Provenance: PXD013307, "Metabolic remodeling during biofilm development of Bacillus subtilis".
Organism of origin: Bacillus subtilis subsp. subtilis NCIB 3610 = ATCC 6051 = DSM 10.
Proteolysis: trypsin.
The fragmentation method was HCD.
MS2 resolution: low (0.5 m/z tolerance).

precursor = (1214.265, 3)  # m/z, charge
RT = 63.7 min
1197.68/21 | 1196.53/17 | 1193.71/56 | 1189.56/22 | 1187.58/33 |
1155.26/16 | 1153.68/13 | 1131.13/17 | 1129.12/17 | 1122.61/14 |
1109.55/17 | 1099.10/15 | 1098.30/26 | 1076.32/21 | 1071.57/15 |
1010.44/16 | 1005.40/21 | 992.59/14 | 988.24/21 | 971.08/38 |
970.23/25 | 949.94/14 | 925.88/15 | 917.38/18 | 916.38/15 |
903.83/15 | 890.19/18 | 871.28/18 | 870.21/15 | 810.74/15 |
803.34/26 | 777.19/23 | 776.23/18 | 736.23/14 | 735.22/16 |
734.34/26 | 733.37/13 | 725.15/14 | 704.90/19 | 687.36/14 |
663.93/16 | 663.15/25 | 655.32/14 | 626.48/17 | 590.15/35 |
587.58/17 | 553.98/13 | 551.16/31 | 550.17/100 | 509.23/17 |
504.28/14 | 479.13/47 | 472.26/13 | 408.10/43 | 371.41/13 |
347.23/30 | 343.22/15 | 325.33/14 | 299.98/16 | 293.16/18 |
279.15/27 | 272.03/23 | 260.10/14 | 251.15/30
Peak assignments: 550.17 [b5], 479.13 [b4], 408.10 [b3], 590.15 [y5], 551.16 [b5 M+1], 251.15 [a2], 347.23 [y3], 279.15 [b2], 734.34 [b7], 1098.30 [y19²⁺], 803.34 [b8-H2O], 663.15 [b6], 1189.56 [b12], 1005.40 [b10], 776.23 [y7], 735.22 [b7 M+1], 916.38 [b9-H2O], 687.36 [y12²⁺ or y6-H2O], 260.10 [y2]
Best match: DYEAALASLAALKEPIDAYFDHTM[Oxidation]VIADNESLK
Confidence in the match: 99%
Modifications: oxidation on M24; Formula: C162H250N38O55S; Calculated mass: 3639.7654 Da; Explained intensity: 41%; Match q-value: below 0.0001; Protein's organism: Bacillus subtilis; Residues the ladder does not order: D1-Y2, S8-A10, A11-L12, K13-E14, P15-I26, A27-D28, N29-E30, L32-K33